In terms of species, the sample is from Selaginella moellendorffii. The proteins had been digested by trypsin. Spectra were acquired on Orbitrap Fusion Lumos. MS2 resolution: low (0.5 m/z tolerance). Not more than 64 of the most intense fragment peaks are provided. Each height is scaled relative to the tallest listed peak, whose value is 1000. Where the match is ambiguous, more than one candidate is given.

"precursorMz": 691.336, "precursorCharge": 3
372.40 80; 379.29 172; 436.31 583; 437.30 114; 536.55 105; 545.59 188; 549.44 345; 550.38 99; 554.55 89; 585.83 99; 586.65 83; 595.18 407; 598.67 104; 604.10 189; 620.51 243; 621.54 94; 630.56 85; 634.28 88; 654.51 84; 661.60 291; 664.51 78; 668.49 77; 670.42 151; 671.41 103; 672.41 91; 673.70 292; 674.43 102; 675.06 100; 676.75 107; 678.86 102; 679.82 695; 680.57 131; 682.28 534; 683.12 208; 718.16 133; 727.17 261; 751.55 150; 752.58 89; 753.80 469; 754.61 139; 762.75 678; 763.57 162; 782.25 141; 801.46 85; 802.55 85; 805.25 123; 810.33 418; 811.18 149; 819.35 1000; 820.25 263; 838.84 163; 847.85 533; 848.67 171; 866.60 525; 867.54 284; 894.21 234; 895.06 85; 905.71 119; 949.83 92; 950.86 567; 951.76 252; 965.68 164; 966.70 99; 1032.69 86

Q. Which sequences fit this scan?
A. EHGSVPLGQTTVDMAIGGM[+15.9949]R, high, 99%

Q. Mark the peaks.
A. y3 = 379.29, y4 = 436.31, y4 isotope = 437.30, b11-H2O++ = 545.59, y5 = 549.44, y5 isotope = 550.38, b11++ = 554.55, b12-H2O++ = 595.18, b12++ = 604.10, y6 = 620.51, y6 isotope = 621.54, b13++ = 661.60, b14-H2O++ = 718.16, b14++ = 727.17, y7 = 751.55, y7 isotope = 752.58, b15++ = 762.75, y15++ = 782.25, b16++ = 819.35, b17++ = 847.85, y8 = 866.60, y8 isotope = 867.54, b19++ = 949.83, y9 = 965.68, y9 isotope = 966.70

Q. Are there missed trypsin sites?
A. Missed sites: 0.